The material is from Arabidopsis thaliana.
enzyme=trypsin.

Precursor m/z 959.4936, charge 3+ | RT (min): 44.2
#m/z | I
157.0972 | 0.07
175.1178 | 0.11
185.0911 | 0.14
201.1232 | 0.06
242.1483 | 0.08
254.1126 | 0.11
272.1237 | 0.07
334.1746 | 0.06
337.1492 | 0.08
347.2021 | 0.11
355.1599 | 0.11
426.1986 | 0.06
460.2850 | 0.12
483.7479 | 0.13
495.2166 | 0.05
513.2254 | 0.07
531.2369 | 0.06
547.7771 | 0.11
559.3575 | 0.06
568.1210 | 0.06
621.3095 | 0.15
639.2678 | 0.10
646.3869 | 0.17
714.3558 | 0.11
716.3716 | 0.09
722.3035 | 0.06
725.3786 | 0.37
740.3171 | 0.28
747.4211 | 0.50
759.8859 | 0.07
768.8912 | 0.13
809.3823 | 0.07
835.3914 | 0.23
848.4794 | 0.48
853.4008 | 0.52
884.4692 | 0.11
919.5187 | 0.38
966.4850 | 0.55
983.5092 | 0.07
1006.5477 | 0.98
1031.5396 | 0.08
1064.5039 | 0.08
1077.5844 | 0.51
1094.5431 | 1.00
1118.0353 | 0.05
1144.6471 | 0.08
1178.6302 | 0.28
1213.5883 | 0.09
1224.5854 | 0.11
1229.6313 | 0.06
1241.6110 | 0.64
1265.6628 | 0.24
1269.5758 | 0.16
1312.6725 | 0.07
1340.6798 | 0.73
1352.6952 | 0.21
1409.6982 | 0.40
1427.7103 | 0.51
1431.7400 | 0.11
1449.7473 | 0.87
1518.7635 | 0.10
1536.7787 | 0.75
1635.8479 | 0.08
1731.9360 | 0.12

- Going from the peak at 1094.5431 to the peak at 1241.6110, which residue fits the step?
  The difference is 147.0679, which corresponds to phenylalanine (F), residue mass 147.0684.

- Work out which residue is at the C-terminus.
  That is arginine (R).

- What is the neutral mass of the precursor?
  By the relation M = (m/z − 1.00728) × 3, M is 2875.459 Da.

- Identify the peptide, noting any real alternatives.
  1. [Acetyl]-AATSEHTILQFVSPSSTASATTSVLTAR (very high)

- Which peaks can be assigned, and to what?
  a2 157.0972
y1 175.1178
b2 185.0911
int LQ 242.1483
int SPS-H2O 254.1126
int SPS 272.1237
int FVS 334.1746
y3 347.2021
b4-H2O 355.1599
y4 460.2850
b9++ 483.7479
int PSSTAS 531.2369
b10++ 547.7771
y5 559.3575
b11++ 621.3095
b6 639.2678
y6 646.3869
b13++ 714.3558
y15-H2O++ 716.3716
b7-H2O 722.3035
y15++ 725.3786
b7 740.3171
y16-H2O++ 759.8859
y16++ 768.8912
b8-H2O 835.3914
y8 848.4794
b8 853.4008
y9 919.5187
b9 966.4850
y10 1006.5477
y11 1077.5844
b10 1094.5431
y12 1178.6302
b11-NH3 1224.5854
b11 1241.6110
y13 1265.6628
b12 1340.6798
y14 1352.6952
b13-H2O 1409.6982
b13 1427.7103
y15-H2O 1431.7400
y15 1449.7473
y16-H2O 1518.7635
y16 1536.7787
y17 1635.8479

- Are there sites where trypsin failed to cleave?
  Count: 0.

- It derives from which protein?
  Eukaryotic translation initiation factor 3 subunit F (TIF3F1, O04202), residues 2 to 29 (other genes whose proteins hold it: 1).

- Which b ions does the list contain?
  b2, b6, b7, b8, b9, b10, b11, b12 and b13.